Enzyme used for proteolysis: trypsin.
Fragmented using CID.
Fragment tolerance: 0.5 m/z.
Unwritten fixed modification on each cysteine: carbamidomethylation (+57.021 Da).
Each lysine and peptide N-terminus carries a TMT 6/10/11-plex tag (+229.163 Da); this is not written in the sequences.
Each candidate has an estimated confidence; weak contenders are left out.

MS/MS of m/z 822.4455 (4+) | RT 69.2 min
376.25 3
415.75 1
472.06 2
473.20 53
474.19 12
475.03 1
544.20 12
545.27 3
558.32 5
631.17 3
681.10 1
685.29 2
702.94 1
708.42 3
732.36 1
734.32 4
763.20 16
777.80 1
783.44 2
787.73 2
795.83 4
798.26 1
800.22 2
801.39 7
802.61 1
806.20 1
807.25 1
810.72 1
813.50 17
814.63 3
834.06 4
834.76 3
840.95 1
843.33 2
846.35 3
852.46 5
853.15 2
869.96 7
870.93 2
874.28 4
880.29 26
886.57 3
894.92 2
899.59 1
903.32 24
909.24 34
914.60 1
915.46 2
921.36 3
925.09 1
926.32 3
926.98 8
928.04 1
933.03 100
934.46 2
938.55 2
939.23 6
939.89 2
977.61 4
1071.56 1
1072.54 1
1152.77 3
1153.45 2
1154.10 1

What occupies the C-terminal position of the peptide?
Lysine, symbol K.

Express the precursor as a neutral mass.
In daltons, 3285.753, from (m/z − 1.00728) × 4.

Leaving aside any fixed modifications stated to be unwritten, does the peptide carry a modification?
None.

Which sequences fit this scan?
KQDPGMPGVVSLATNSTYYSTSAPK
P(correct): 99%

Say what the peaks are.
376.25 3 y1
415.75 1 none
472.06 2 none
473.20 53 y2
474.19 12 y2 13C
475.03 1 none
544.20 12 y3
545.27 3 y3 13C
558.32 5 b6++
631.17 3 y4
681.10 1 none
685.29 2 none
702.94 1 none
708.42 3 none
732.36 1 none
734.32 4 b10++
763.20 16 none
777.80 1 none
783.44 2 none
787.73 2 none
795.83 4 none
798.26 1 none
800.22 2 none
801.39 7 none
802.61 1 none
806.20 1 none
807.25 1 none
810.72 1 none
813.50 17 b3-NH3
814.63 3 b3-NH3 13C
834.06 4 none
834.76 3 none
840.95 1 none
843.33 2 none
846.35 3 none
852.46 5 none
853.15 2 none
869.96 7 b13++
870.93 2 none
874.28 4 none
880.29 26 none
886.57 3 none
894.92 2 none
899.59 1 none
903.32 24 none
909.24 34 b4-H2O
914.60 1 none
915.46 2 none
921.36 3 none
925.09 1 none
926.32 3 none
926.98 8 none
928.04 1 none
933.03 100 none
934.46 2 none
938.55 2 none
939.23 6 none
939.89 2 none
977.61 4 b15++
1071.56 1 none
1072.54 1 none
1152.77 3 none
1153.45 2 none
1154.10 1 none

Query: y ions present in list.
y1, y2, y3 and y4.

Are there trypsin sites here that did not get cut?
1: after K1.

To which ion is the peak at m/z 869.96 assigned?
Assignment for m/z 869.96: b13++, i.e. the first 13 residues (KQDPGMPGVVSLA), charge 2+.